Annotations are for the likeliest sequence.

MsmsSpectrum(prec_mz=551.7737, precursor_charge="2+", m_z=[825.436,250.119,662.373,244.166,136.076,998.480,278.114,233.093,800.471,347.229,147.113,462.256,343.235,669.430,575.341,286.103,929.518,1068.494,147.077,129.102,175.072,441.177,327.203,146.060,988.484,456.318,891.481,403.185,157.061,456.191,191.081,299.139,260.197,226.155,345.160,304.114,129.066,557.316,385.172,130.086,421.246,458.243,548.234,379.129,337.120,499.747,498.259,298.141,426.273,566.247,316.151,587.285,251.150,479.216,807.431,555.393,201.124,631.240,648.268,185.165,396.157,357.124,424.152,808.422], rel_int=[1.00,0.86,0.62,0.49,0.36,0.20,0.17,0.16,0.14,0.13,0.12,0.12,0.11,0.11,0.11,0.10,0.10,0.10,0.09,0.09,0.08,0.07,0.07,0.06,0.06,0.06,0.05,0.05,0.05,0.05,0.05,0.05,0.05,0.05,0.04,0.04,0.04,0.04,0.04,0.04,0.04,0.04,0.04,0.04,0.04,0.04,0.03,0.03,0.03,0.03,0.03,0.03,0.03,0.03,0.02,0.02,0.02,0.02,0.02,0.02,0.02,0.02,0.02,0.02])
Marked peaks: 129.102 is y1-H2O, 130.086 is y1-NH3, 136.076 is Y immonium, 147.113 is y1, 201.124 is internal SI, 250.119 is a2, 260.197 is y2, 278.114 is b2, 298.141 is internal SID-H2O, 316.151 is internal SID, 347.229 is y3, 403.185 is internal SIDS, 424.152 is b3-NH3, 441.177 is b3, 462.256 is y4, 479.216 is internal YSID, 575.341 is y5, 662.373 is y6, 807.431 is y7-H2O, 825.436 is y7
Call: NYYSIDSIK (prob. 0.99)
PTMs: none; Calculated monoisotopic mass: 1101.5342 Da; Precursor mass error: -1.3 ppm; Backbone bonds with an ion: 7 of 8; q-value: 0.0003; Precursor neutral mass: 1101.533 Da; Order not fixed by the main ion series: N1-Y2

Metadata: The study covers Spodoptera frugiperda and Trichoplusia ni. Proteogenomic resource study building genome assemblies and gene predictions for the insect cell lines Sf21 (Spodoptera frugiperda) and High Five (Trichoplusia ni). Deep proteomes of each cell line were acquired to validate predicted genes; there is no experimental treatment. The sample: strain: High Five; material: cells; extract: tryptic peptides, high pH reversed-phase prefractionated; method: MaxQuant Andromeda peak list, HCD FTMS. Protease for the digest: trypsin. These are deconvoluted peaks, so an ion of higher charge, the precursor included, can appear at its 1+ m/z.